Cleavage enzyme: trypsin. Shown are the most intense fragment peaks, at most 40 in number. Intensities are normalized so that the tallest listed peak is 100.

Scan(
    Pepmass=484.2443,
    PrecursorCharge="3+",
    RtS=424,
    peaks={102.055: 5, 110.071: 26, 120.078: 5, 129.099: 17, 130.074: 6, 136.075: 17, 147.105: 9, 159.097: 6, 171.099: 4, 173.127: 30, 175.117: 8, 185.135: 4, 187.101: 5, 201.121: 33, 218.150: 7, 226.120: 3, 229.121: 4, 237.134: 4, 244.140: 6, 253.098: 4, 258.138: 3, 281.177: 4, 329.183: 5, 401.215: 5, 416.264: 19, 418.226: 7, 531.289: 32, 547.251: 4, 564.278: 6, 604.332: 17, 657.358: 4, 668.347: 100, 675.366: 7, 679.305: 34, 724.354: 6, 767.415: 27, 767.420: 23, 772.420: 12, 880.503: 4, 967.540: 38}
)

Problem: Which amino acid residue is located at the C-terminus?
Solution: K, that is, lysine.

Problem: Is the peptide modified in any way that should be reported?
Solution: Negative.

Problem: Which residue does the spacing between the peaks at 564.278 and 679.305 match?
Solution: A residue mass of 115.027, that of aspartate (D), matches the observed gap of 115.027.

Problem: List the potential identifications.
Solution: KGTNYDPASVAEAK
Est. probability: 99%
Alternatives: none

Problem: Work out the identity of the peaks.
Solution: 102.055 imm E, 136.075 imm Y, 201.121 y2-NH3, 218.150 y2, 329.183 y3-H2O, 401.215 b4, 418.226 y4, 547.251 b5-NH3, 564.278 b5, 604.332 y6, 657.358 y7-H2O, 675.366 y7, 679.305 b6, 772.420 y8

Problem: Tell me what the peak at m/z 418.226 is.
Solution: What appears at m/z 418.226 is y4, namely the last 4 residues (AEAK), charge 1+.